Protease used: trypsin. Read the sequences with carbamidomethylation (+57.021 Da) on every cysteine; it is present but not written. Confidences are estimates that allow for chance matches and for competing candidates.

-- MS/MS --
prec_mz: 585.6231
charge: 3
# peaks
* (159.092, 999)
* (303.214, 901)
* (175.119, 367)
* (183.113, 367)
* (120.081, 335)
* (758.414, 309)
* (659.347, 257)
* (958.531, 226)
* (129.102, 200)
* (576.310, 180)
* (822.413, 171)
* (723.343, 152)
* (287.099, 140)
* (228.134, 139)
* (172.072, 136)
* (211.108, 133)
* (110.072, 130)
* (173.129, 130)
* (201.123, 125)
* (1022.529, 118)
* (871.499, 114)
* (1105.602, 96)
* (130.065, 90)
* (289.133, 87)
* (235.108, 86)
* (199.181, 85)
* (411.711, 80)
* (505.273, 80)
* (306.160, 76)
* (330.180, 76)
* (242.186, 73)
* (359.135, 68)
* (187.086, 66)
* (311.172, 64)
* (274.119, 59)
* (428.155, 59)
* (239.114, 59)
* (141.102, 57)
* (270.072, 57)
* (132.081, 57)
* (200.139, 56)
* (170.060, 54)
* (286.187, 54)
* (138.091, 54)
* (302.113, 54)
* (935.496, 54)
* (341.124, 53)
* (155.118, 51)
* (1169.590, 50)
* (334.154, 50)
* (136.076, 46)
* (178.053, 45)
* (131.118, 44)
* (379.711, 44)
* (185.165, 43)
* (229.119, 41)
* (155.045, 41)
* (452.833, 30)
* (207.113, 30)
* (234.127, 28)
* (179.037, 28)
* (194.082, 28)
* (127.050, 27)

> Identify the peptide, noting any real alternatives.
LNGDWFSIVM[Oxidation]ASDKR - firm, 99%

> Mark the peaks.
{"175.119": "y_1+", "303.214": "y_2+", "505.273": "y_4+", "576.310": "y_5+", "723.343": "y_6+", "822.413": "y_7+", "411.711": "y_7++", "935.496": "y_8+", "1022.529": "y_9+", "1169.590": "y_10+", "228.134": "b_2+", "286.187": "y_2-NH3+", "659.347": "y_6-CH4SO+", "758.414": "y_7-CH4SO+", "379.711": "y_7-CH4SO++", "871.499": "y_8-CH4SO+", "958.531": "y_9-CH4SO+", "1105.602": "y_10-CH4SO+", "211.108": "b_2-NH3+", "200.139": "a_2+", "172.072": "internal-NG", "173.129": "internal-SI-CO", "183.113": "internal-SI-H2O", "201.123": "internal-SI", "207.113": "internal-FS-CO", "235.108": "internal-FS", "274.119": "internal-DW-CO", "287.099": "internal-NGD", "302.113": "internal-DW", "306.160": "internal-WF-CO", "334.154": "internal-WF", "359.135": "internal-GDW", "120.081": "immonium F", "159.092": "immonium W"}

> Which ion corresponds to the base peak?
Ion: immonium W. m/z: 159.092. Corresponds to the immonium ion of tryptophan.